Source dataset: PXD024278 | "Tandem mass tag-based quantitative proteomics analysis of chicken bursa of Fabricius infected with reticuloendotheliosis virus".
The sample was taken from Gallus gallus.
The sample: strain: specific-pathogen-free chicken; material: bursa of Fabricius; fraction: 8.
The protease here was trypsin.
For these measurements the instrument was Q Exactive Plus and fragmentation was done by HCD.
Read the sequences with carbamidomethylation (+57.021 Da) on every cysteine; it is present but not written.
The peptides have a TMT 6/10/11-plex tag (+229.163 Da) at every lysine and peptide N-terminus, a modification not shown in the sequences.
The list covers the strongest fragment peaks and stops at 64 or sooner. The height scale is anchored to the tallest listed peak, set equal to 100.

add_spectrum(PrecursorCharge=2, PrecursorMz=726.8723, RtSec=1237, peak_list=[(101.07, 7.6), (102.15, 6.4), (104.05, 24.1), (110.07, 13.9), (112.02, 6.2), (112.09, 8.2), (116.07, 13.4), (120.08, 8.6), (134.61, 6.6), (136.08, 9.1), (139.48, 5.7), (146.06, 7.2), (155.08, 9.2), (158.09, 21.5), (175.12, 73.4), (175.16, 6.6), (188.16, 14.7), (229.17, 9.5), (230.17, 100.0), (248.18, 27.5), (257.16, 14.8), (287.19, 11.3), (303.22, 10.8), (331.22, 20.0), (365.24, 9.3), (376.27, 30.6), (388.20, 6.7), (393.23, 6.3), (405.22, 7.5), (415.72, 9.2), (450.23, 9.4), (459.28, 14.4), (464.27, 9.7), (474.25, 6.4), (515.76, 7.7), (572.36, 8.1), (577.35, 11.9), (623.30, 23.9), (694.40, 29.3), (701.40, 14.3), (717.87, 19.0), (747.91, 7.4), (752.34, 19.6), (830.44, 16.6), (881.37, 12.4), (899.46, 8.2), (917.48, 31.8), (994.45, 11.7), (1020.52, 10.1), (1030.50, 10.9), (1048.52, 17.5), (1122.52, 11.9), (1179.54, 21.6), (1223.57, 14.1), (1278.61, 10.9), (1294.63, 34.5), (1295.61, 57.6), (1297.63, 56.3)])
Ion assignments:
y1: 175.12
y3: 405.22
y5: 623.30
y6: 752.34
y7: 881.37
y8: 994.45
y9: 1122.52
b1: 331.22
b2: 459.28
b3: 572.36
b4: 701.40
b5: 830.44
b6: 917.48
b7: 1048.52
b8: 1179.54
b9: 1278.61
y1-NH3: 158.09
y2-NH3: 257.16
y3-NH3: 388.20
b6-H2O: 899.46
b7-H2O: 1030.50
a1: 303.22
a7: 1020.52
precursor-H2O++: 717.87
imm(Q): 101.07
imm(M): 104.05
imm(R-NH3): 112.09
cleaved tag: 230.17
Ranked matches:
1. TQLEESMMVR (very high)
PTMs: only the fixed ones
Molecular formula: C57[13C]4H106N15[15N]O20S2
Calculated mass: 1451.7315 Da
Precursor error: -1.0 ppm
Share of listed intensity explained: 55%
Backbone bonds with an ion: 9 of 9
From protein: Neuroguidin (LOC100857859, A0A8V0XM85)
Protein positions: 220-229
Neutral mass: 1451.730 Da
Residues the ladder does not order: none